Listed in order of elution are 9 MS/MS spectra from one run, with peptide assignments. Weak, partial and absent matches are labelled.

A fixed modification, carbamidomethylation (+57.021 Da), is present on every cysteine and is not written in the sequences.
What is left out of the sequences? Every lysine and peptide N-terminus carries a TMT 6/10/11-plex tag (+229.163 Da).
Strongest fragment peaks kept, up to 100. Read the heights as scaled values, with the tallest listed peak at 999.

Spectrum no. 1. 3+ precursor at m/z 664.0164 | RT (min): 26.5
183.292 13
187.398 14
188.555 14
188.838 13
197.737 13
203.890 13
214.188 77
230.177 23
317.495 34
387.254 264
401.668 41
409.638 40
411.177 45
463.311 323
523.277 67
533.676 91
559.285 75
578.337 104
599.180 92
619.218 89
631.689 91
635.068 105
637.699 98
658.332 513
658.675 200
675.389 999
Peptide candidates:
1) KADGY[+79.9663]NQPDSK (90%)
Modifications: phosphorylation on Y5
Error: +4.9 ppm
Share of listed intensity explained: 64%
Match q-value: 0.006
Explained peaks:
mz,ion
387.254,b3(2+)
463.311,y2
578.337,y3
658.332,b7(2+)
675.389,y4

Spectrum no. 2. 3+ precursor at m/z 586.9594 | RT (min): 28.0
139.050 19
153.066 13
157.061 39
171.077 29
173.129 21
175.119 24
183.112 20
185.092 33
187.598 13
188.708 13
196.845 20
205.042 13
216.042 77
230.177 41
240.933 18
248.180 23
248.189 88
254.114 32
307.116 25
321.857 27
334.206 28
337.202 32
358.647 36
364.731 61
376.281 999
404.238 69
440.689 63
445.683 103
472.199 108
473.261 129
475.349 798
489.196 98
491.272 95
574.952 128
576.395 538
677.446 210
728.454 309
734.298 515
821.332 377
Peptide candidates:
1) SSSY[+79.9663]SSSSTTVK (95%)
Modifications: phosphorylation on Y4
Error: +4.2 ppm
Share of listed intensity explained: 72%
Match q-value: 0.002
From protein: Proteinase-activated receptor 2 (F2RL1, P55085)
Explained peaks:
mz,ion
216.042,immonium Y(ph)
376.281,y1
404.238,b2
473.261,b3-H2O
475.349,y2
491.272,b3
576.395,y3
677.446,y4
734.298,b4
821.332,b5

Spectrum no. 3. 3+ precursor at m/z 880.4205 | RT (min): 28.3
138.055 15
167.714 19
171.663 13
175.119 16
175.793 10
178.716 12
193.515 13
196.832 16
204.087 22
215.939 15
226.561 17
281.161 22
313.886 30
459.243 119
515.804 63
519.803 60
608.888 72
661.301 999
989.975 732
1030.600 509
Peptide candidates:
1) NDSDPTY[+79.9663]GQQGHPNTWKR (55%)
Explained peaks:
mz,ion
175.119,y1
459.243,b2
515.804,y6(2+)
661.301,b4
989.975,y14(2+)
1030.600,y6

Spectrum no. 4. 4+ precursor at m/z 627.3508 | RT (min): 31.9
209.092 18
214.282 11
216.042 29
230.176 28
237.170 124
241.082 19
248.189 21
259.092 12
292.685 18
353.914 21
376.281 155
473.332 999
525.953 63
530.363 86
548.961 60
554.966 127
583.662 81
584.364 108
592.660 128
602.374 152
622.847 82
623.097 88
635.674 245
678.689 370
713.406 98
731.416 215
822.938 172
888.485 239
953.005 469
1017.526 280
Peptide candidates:
1) KKDEGSY[+79.9663]SLEEPK (90%)
Modifications: phosphorylation on Y7
Error: +8.0 ppm
Share of listed intensity explained: 95%
From protein: Syndecan-1 (SDC1, P18827)
Explained peaks:
mz,ion
216.042,immonium Y(ph)
237.170,y2(2+)
241.082,internal-EE-H2O
259.092,internal-EE
292.685,y3-H2O(2+)
353.914,b3(3+)
376.281,y1
473.332,y2
525.953,b7(3+)
530.363,b3(2+)
554.966,b8(3+)
584.364,y3-H2O
592.660,b9(3+)
602.374,y3
622.847,precursor-H2O(4+)
623.097,precursor-NH3(4+)
635.674,b10(3+)
678.689,b11(3+)
713.406,y4-H2O
731.416,y4
822.938,b8-H2O(2+)
888.485,b9(2+)
953.005,b10(2+)
1017.526,b11(2+)

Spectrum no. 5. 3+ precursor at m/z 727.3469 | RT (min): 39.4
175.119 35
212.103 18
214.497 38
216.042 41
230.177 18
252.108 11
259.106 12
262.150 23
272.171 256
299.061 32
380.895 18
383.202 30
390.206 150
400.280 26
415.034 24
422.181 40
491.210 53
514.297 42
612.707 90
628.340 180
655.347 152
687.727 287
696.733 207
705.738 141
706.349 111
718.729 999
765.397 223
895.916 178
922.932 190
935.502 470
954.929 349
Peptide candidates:
1) CPPAY[+79.9663]TM[+15.9949]VGLHNLEPR (90%)
2) CPPAYT[+79.9663]M[+15.9949]VGLHNLEPR (5%)
Localization is not certain.
Modifications: phosphorylation on Y5 and oxidation on M7
Error: +1.4 ppm
Share of listed intensity explained: 44%
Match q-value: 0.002
From protein: Inactive tyrosine-protein kinase PRAG1 (PRAG1, Q86YV5)
Explained peaks (first sequence):
mz,ion
175.119,y1
216.042,immonium Y(ph)
252.108,internal-HN
272.171,y2
383.202,y6(2+)
514.297,y4
628.340,y5
655.347,b4
765.397,y6
895.916,y15(2+)
935.502,y8
954.929,b14(2+)

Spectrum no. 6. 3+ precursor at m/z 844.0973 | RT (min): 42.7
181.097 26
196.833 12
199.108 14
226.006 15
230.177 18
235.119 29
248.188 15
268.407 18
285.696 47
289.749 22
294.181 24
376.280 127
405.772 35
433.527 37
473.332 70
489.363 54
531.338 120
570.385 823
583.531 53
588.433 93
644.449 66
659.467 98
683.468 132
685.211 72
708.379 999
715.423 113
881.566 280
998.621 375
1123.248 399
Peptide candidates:
1) TLSPSSGY[+79.9663]SSQSGTPTLPPK (55%)
2) TLSPSSGYSSQSGT[+79.9663]PTLPPK (15%)
3) TLSPSS[+79.9663]GYSSQSGTPTLPPK (5%)
Localization is not certain.
Explained peaks (first sequence):
mz,ion
181.097,internal-TP-H2O
199.108,internal-TP
285.696,y3(2+)
376.280,y1
473.332,y2
531.338,b3
570.385,y3
683.468,y4
715.423,b5
881.566,y6

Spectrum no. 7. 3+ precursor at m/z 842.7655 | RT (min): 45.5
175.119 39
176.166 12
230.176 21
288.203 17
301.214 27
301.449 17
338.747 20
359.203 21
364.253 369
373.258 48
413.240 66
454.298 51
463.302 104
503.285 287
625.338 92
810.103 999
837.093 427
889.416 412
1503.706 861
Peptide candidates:
1) AKS[+79.9663]PTPESSTIASY[+79.9663]VTLR (80%)
2) AKSPT[+79.9663]PESSTIASY[+79.9663]VTLR (10%)
Localization is not certain.
From protein: Pleckstrin homology domain-containing family A member 5 (PLEKHA5, Q9HAU0)
Explained peaks (first sequence):
mz,ion
175.119,y1
288.203,y2
364.253,b3-H3PO4(2+)
413.240,b3(2+)
463.302,b5-H3PO4(2+)
503.285,b5-H2O(2+)
625.338,b7(2+)
810.103,precursor-H3PO4(3+)
837.093,precursor-NH3(3+)
889.416,y7
1503.706,y13

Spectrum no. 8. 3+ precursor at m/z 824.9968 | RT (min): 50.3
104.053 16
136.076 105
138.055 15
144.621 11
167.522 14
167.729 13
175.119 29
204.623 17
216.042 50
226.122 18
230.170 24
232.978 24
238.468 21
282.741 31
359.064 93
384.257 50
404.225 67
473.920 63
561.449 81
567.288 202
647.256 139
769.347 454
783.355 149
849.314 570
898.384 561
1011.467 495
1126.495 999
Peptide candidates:
1) SMGYDDLDYGM[+15.9949]MSDY[+79.9663]GTAR (60%)
2) SMGYDDLDY[+79.9663]GM[+15.9949]MSDYGTAR (30%)
Localization is not certain.
From protein: Catenin delta-1 (CTNND1, O60716)
Explained peaks (first sequence):
mz,ion
104.053,immonium M
136.076,immonium Y
175.119,y1
216.042,immonium Y(ph)
230.170,intact tag
359.064,internal-DY[+79.9663]
404.225,y4
647.256,y5
783.355,b5
849.314,y7
898.384,b6
1011.467,b7
1126.495,b8

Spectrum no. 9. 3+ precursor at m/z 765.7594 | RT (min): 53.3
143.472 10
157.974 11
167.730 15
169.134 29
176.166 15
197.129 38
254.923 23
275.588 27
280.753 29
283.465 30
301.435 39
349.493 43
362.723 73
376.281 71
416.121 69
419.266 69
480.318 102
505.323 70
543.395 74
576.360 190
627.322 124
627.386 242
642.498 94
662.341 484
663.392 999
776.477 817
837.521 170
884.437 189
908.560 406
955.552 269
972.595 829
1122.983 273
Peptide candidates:
1) IHFPLATY[+79.9663]APVISAEK (95%)
Modifications: phosphorylation on Y8
Error: +3.6 ppm
Share of listed intensity explained: 77%
Explained peaks:
mz,ion
169.134,internal-PV-CO
197.129,internal-PV
362.723,b4(2+)
376.281,y1
419.266,b5(2+)
480.318,b2
505.323,y2
576.360,y3
627.386,b3
662.341,b9(2+)
663.392,y4
776.477,y5
837.521,b5
908.560,b6
972.595,y7

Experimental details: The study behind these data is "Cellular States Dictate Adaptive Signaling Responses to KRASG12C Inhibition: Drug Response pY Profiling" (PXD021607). The analysed material came from Homo sapiens. Cells lysed in denaturing buffer, reduced/alkylated, trypsin digested, desalted; anti-phosphotyrosine (pY-1000) immunoprecipitation, TMT labelling, IMAC enrichment; nanoLC-MS/MS on Q Exactive HF-X with TMT quantification. Experimental condition: material: KRAS G12C lung cancer cell lines; genotype: KRAS G12C; extract: phosphotyrosine peptide enrichment (anti-pY-1000 and IMAC). Proteolytic enzyme: trypsin.